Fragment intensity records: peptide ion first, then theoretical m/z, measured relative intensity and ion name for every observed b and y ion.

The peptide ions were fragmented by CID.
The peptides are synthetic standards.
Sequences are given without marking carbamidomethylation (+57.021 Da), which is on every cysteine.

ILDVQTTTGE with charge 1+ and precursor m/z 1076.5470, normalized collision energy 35
342.2024;10 = b3
407.1772;3 = y4
441.2708;17 = b4
508.2249;17 = y5
569.3293;51 = b5
636.2835;48 = y6
670.3770;56 = b6
735.3519;57 = y7
771.4247;59 = b7
850.3788;21 = y8
872.4724;89 = b8
929.4938;100 = b9
963.4630;6 = y9

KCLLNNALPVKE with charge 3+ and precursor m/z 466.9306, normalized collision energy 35
148.0604;1 = y1
236.6419;14 = y4^2
258.1541;1 = b4^2
276.1554;17 = y2
293.1840;10 = y5^2
372.1971;7 = b6^2
375.2238;3 = y3
385.7240;8 = y7^2
402.2169;4 = b3
407.7156;100 = b7^2
442.7455;2 = y8^2
472.2766;66 = y4
515.3010;3 = b4
562.3182;2 = b10^2
585.3607;50 = y5
626.3657;9 = b11^2
629.3439;2 = b5
656.3978;3 = y6
743.3868;5 = b6
814.4240;23 = b7
927.5081;5 = b8

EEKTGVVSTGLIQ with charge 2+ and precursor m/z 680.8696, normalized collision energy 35
259.0925;2 = b2
260.1605;19 = y2
372.2003;2 = b7^2
373.2445;11 = y3
387.1874;3 = b3
430.2660;8 = y4
466.2402;2 = b9^2
488.2351;7 = b4
531.3137;23 = y5
545.2566;7 = b5
551.8270;16 = y11^2
607.8350;27 = b12^2
616.3483;13 = y12^2
618.3457;100 = y6
644.3250;33 = b6
717.4141;39 = y7
743.3934;35 = b7
816.4825;9 = y8
830.4254;15 = b8
873.5040;17 = y9
931.4731;11 = b9
974.5517;15 = y10
988.4946;4 = b10
1101.5786;26 = b11
1102.6466;19 = y11
1214.6627;54 = b12